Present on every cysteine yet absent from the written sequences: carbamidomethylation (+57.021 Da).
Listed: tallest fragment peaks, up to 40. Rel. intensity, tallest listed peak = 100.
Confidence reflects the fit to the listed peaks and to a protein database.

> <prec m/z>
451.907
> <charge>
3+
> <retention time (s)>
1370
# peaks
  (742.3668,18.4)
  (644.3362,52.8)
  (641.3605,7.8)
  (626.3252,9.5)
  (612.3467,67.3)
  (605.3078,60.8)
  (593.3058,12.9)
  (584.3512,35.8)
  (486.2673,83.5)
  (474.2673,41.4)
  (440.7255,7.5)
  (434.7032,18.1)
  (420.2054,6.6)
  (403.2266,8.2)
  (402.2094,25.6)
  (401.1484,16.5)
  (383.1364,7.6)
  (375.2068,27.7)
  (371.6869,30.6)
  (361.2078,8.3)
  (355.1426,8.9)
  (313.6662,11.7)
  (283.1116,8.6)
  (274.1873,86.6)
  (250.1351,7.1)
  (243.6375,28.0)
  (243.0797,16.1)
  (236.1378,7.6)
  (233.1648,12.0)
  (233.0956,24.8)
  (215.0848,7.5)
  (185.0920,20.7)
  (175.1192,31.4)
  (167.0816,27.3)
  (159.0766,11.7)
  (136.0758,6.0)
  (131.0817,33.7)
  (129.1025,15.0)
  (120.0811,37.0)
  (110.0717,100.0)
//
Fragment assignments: imm H at 110.07; b6 at 612.35; y5 at 605.31; y4 at 474.27; a6 at 584.35; y1 at 175.12; y6^2 at 371.69; b7^2 at 375.21; b4 at 402.21; y6 at 742.37; y3 at 403.23; b8^2 at 440.73; b5^2 at 250.14
Suggested sequence: RGSTPLHMAVER [0.99]
Modified residues: none | Theoretical neutral mass: 1352.6983 Da | Share of listed intensity explained: 44% | Cleavages seen: 7 of 11 | From protein: Receptor-interacting serine/threonine-protein kinase 4 (RIPK4, P57078) | Location: 518-529 | Protein's organism: Homo sapiens | Measured neutral mass: 1352.699 Da | Order not shown by the fragments: R1-T4, V10-E11

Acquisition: The sample under study is from Homo sapiens. Recorded for this sample: strain: HEK293T; medium: DMEM with 10% fetal calf serum and 2 mM glutamine; method: Q Exactive, HCD, label-free. Proteolysis: trypsin. Fragmentation type: HCD.